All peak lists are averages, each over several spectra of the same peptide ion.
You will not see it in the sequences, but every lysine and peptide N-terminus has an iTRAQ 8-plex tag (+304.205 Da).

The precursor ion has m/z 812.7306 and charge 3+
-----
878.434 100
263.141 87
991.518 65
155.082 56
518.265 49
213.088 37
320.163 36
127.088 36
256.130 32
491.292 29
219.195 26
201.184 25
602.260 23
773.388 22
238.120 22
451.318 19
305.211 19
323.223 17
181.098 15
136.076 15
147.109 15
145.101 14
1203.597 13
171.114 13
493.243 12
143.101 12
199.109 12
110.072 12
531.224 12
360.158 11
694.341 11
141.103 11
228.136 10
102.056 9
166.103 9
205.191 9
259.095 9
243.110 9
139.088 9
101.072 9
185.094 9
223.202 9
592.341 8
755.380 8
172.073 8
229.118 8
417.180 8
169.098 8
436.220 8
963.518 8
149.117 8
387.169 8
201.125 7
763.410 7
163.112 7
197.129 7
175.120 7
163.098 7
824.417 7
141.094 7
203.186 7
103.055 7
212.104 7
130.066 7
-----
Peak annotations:
263.141 y2
320.163 y3
518.265 y5
773.388 y8
491.292 b1
592.341 b2
763.410 b4
878.434 b5
991.518 b6
1203.597 b8
755.380 y8-H2O
963.518 a6
238.120 internal-PGT-H2O
243.110 internal-GNA
256.130 internal-PGT
360.158 internal-PDF
417.180 internal-PDFG
531.224 internal-PDFGN
602.260 internal-PDFGNA
305.211 tag ion
Assignment: WTGNDIPDFGNAAPGTPTGPF
Probability: 0.99
Modifications: only the fixed ones
Chemical formula: C104[13C]7H158N27[15N]O34
Theoretical neutral mass: 2435.1700 Da
Share of listed intensity explained: 50%
Protein: Formate dehydrogenase, nitrate-inducible, major subunit (fdnG, P24183)
Taxon: Escherichia coli

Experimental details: Taxon: Escherichia coli. The spectra were recorded with HCD fragmentation.